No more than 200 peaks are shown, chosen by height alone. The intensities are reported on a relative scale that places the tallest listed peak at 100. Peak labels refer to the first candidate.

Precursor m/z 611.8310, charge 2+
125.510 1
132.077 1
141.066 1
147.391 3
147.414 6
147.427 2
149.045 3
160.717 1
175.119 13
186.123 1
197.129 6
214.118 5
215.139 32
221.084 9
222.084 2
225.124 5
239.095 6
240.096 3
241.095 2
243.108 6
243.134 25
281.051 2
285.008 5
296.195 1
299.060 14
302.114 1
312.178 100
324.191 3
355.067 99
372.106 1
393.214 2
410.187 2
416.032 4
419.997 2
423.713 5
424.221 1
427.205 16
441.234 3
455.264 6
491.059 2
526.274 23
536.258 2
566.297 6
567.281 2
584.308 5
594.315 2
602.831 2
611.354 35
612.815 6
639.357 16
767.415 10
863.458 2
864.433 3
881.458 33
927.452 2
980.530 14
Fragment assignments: y1 at 175.119, VN-CO internal at 186.123, VN internal at 214.118, a2 at 215.139, b2-H2O at 225.124, NQ internal at 243.108, b2 at 243.134, y2 at 312.178, b3-H2O at 324.191, y3 at 427.205, y7++ at 441.234, LVNQ internal at 455.264, y4 at 526.274, b5-H2O at 566.297, b5-NH3 at 567.281, b5 at 584.308, precursor-H2O++ at 602.831, y5 at 639.357, y6 at 767.415, y7-NH3 at 864.433, y7 at 881.458, y8 at 980.530
Candidate peptides:
  ELVNQIVN[Deamidated]HR (99%)
Modified residues: deamidation on N8
Precursor error: +0.7 ppm
Bond coverage: 8 of 9
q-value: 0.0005

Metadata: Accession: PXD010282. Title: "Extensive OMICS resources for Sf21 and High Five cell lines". The study's record names Spodoptera frugiperda and Trichoplusia ni. Sample details: strain: High Five; material: cells; extract: tryptic peptides, high pH reversed-phase prefractionated; method: MaxQuant Andromeda peak list, HCD FTMS. Enzyme used for proteolysis: trypsin. The software merged each recognised isotope cluster into one peak at charge 1.